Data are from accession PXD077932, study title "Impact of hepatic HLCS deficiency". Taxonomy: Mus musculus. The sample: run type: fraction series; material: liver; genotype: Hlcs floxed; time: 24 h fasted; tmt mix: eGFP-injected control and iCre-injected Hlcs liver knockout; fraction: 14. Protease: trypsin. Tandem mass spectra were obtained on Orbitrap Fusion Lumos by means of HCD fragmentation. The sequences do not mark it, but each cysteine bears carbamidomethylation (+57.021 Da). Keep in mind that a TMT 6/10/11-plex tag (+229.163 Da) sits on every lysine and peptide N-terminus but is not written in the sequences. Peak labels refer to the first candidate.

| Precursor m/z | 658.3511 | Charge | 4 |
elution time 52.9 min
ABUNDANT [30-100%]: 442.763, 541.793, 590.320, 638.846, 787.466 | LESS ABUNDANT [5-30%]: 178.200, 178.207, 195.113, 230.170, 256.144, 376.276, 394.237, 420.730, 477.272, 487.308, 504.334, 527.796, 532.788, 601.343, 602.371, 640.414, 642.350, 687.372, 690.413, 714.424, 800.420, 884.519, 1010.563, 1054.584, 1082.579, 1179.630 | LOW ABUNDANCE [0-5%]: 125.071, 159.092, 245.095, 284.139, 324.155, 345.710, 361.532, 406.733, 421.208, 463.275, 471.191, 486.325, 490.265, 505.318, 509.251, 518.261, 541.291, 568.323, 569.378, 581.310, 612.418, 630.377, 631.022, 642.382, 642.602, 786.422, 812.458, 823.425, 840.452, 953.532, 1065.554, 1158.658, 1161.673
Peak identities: 376.276 y1+ | 504.334 y2+ | 690.413 y3+ | 345.710 y3++ | 787.466 y4+ | 394.237 y4++ | 884.519 y5+ | 442.763 y5++ | 840.452 b6+ | 420.730 b6++ | 953.532 b7+ | 477.272 b7++ | 1082.579 b8+ | 541.793 b8++ | 1179.630 b9+ | 590.320 b9++ | 638.846 b10++ | 687.372 b11++ | 800.420 b13++ | 486.325 y2-H2O+ | 487.308 y2-NH3+ | 823.425 b6-NH3+ | 1065.554 b8-NH3+ | 532.788 b8-H2O++ | 581.310 b9-H2O++ | 812.458 a6+ | 1054.584 a8+ | 642.350 precursor-CH4SO++++ | 195.113 internal-PP | 245.095 internal-M(+15.99)P | 256.144 internal-PW-CO | 284.139 internal-PW | 324.155 internal-EPP | 421.208 internal-EPPP | 471.191 internal-PPEM(+15.99) | 509.251 internal-PPWQ | 518.261 internal-PPPPE | 159.092 immonium W | 230.170 tag ion | 642.602 precursor-CH4SO++++ 13C
First choice: GGRPNEIEPPPPEM(+15.99)PPWQK (confidence 0.99)
Modified residues: oxidation on M14
Monoisotopic mass: 2629.3728 Da
Intensity explained: 84%
Backbone bonds with an ion: 12 of 18
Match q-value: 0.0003
Observed mass: 2629.375 Da